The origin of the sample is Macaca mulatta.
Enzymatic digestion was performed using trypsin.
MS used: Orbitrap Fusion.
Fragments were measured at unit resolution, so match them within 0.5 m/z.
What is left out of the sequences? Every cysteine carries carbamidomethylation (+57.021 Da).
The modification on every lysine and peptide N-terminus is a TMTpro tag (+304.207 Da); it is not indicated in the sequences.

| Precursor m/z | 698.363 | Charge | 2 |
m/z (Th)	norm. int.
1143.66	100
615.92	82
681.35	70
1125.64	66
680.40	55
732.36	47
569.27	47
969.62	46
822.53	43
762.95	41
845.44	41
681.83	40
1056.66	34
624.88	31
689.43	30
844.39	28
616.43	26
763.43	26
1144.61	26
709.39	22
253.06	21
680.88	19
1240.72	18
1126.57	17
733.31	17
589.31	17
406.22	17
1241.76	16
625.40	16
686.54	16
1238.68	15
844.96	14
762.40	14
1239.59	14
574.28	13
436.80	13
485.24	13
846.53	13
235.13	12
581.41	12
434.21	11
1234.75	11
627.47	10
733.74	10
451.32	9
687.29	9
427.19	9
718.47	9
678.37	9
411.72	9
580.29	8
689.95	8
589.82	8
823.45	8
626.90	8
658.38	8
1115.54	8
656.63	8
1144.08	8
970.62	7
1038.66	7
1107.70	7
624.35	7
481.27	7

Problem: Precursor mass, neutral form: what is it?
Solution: (m/z − 1.00728) × 2 = 1394.711 Da.

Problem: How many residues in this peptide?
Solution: Residues: 9.

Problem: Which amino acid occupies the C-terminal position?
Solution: H = histidine.

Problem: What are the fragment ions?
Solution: 1143.66 b7, 681.35 a3, 1125.64 b7-H2O, 969.62 b5, 822.53 b4, 1056.66 b6, 689.43 p-H2O(2+), 709.39 b3, 253.06 y2, 1240.72 b8, 1126.57 b7-H2O M+1, 406.22 a1, 1241.76 b8 M+1, 574.28 y5, 235.13 y2-H2O, 581.41 b2, 434.21 b1, 687.29 y6, 427.19 y4, 823.45 b4 M+1, 1115.54 a7, 970.62 b5 M+1, 1038.66 b6-H2O

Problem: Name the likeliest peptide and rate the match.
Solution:
* EFQLFSSPH, 99%

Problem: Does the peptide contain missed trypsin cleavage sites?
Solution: No missed cleavages.

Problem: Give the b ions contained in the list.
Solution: b1, b2, b3, b4, b5, b6, b7 and b8.